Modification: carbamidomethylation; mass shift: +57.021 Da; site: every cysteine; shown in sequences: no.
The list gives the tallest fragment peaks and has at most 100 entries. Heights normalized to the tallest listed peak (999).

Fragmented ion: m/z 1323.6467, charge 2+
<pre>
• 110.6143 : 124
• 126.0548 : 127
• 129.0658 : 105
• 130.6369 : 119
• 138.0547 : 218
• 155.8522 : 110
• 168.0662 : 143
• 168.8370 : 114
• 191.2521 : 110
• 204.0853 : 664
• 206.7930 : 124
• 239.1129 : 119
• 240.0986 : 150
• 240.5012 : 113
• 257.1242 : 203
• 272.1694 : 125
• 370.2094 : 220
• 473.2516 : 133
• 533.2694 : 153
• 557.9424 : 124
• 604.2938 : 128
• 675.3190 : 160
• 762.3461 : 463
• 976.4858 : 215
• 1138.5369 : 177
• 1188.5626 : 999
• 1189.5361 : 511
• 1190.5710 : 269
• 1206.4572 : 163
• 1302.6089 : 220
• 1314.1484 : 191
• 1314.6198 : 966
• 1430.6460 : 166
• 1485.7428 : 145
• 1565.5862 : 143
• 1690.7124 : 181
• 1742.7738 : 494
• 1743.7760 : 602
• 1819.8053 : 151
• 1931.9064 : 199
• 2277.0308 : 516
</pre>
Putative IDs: {"QQLPTFLQQMQNPDTLSAMSNPR with an M+1 precursor": "high, 90%"}
Calculated monoisotopic mass: 2644.2738 Da; Backbone bonds with an ion: 11 of 22; Protein: Ubiquilin-1 (UBQLN1, Q9UMX0); Taxon: Homo sapiens; Precursor neutral mass: 2645.279 Da (M+1 peak); Stretches of unproven order: P4-M10, P13-D14, T15-L16, S20-N21, P22-R23
Interpreted peaks: 239.1129 b2-H2O; 240.0986 b2-NH3; 257.1242 b2; 272.1694 y2; 370.2094 b3; 473.2516 y4; 604.2938 y5; 675.3190 y6; 762.3461 y7; 976.4858 y9; 1138.5369 y20^2; 1188.5626 y11; 1302.6089 y12; 1314.1484 p-H2O^2; 1314.6198 p-NH3^2; 1430.6460 y13

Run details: Taxonomy: Homo sapiens. The sample: fraction: 05. The proteins had been digested by trypsin. Fragmentation technique: HCD.